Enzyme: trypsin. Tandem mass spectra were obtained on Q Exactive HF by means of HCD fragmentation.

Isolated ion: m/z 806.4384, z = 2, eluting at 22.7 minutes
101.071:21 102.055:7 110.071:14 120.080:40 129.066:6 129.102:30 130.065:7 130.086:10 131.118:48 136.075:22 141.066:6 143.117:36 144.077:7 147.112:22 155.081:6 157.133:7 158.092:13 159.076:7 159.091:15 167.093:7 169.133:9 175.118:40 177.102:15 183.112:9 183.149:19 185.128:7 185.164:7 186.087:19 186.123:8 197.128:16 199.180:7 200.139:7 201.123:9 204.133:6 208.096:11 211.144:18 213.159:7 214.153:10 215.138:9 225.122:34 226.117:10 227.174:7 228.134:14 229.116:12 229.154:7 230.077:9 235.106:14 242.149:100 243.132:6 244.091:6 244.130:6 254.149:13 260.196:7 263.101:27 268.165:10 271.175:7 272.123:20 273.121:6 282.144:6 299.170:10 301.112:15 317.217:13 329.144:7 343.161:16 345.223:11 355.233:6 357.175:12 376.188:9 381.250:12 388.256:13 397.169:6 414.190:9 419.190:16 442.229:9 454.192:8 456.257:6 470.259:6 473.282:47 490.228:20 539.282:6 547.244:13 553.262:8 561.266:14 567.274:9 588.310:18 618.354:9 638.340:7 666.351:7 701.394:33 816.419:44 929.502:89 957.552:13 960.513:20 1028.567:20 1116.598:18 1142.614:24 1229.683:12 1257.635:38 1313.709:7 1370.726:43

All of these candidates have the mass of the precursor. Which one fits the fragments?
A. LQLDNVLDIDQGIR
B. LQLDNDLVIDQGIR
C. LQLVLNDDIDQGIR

A: LQLDNVLDIDQGIR.

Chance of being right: 99%
Marked peaks: 175.12 (y1 +R) | 345.22 (y3 +GI) | 473.28 (y4 +Q) | 588.31 (y5 +D) | 701.39 (y6 +I) | 816.42 (y7 +D) | 929.50 (y8 +L) | 1028.57 (y9 +V) | 1142.61 (y10 +N) | 1257.64 (y11 +D) | 1370.73 (y12 +L) | 242.15 (b2 +LQ) | 355.23 (b3 +L) | 470.26 (b4 +D) | 158.09 (y1-NH3) | 271.18 (y2-NH3) | 456.26 (y4-NH3) | 225.12 (b2-NH3) | 567.27 (b5-NH3) | 214.15 (a2) | 299.17 (internal QGI) | 301.11 (internal DQG) | 329.14 (internal DNV) | 343.16 (internal LDN) | 357.18 (internal QLD) | 442.23 (internal LDNV) | 101.07 (immonium Q)